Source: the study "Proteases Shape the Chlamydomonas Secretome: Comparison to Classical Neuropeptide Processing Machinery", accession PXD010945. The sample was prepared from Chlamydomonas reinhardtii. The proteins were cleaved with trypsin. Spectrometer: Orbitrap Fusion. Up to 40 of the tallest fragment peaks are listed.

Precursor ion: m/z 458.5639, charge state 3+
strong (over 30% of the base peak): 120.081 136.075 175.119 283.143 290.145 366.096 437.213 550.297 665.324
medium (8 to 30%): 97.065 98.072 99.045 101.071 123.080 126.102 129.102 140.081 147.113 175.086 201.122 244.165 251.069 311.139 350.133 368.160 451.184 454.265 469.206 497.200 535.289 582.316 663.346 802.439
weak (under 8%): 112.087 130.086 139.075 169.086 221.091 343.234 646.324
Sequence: FYGEITQQM[Oxidation]LK
Probability: 99%
Close rivals: -
Modified residues: oxidation on M9
Elemental formula: C62H96N14O19S
Precursor error: +0.1 ppm
Share of listed intensity explained: 36%
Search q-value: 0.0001
Measured neutral mass: 1372.670 Da
Order not shown by the fragments: F1-Y2, I5-T6, Q8-L10
Ions assigned: 101.071 [immonium Q]; 120.081 [immonium F]; 129.102 [y1-H2O]; 130.086 [y1-NH3]; 136.075 [immonium Y]; 147.113 [y1]; 283.143 [a2]; 311.139 [b2]; 343.234 [y3-CH4SO]; 350.133 [int. YGE]; 368.160 [b3]; 469.206 [a4]; 497.200 [b4]; 535.289 [y4]; 646.324 [y5-NH3]; 663.346 [y5]